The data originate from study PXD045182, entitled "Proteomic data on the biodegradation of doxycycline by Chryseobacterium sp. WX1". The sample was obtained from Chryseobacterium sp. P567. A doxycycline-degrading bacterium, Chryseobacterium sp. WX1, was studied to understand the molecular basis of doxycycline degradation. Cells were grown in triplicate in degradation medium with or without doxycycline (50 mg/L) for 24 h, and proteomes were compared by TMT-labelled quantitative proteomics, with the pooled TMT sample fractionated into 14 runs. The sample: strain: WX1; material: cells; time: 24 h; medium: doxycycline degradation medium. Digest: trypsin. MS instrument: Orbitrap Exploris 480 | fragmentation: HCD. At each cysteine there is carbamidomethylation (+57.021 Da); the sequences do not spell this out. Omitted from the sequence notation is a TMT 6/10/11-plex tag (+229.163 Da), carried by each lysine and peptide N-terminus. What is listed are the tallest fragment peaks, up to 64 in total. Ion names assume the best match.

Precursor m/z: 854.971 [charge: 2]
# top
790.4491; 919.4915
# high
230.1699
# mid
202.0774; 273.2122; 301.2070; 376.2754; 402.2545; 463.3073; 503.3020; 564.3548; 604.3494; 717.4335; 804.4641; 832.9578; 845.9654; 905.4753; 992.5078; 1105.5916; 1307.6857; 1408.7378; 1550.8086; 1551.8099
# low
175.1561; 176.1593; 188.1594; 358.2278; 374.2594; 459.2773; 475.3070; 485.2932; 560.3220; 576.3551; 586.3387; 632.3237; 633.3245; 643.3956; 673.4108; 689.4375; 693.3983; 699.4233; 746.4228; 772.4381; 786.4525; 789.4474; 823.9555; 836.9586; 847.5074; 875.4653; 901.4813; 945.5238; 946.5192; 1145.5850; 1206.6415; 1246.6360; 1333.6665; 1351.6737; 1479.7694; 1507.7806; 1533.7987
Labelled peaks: 376.2754 is y1 | 463.3073 is y2 | 564.3548 is y3 | 693.3983 is y4 | 790.4491 is y5 | 905.4753 is y6 | 992.5078 is y7 | 1105.5916 is y8 | 1206.6415 is y9 | 1307.6857 is y10 | 1408.7378 is y11 | 301.2070 is b1 | 402.2545 is b2 | 503.3020 is b3 | 604.3494 is b4 | 717.4335 is b5 | 804.4641 is b6 | 919.4915 is b7 | 1145.5850 is b9 | 1246.6360 is b10 | 1333.6665 is b11 | 772.4381 is y5-H2O | 485.2932 is b3-H2O | 586.3387 is b4-H2O | 699.4233 is b5-H2O | 786.4525 is b6-H2O | 901.4813 is b7-H2O | 273.2122 is a1 | 374.2594 is a2 | 475.3070 is a3 | 576.3551 is a4 | 689.4375 is a5 | 845.9654 is p-H2O++ | 230.1699 is cleaved tag
Top candidate: ATTTLSDPETSK (secure)
Modified residues: only the fixed ones
Elemental formula: C67[13C]8H127N15[15N]2O27
Backbone bonds with an ion: 11 of 11
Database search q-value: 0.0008
Precursor neutral mass: 1707.927 Da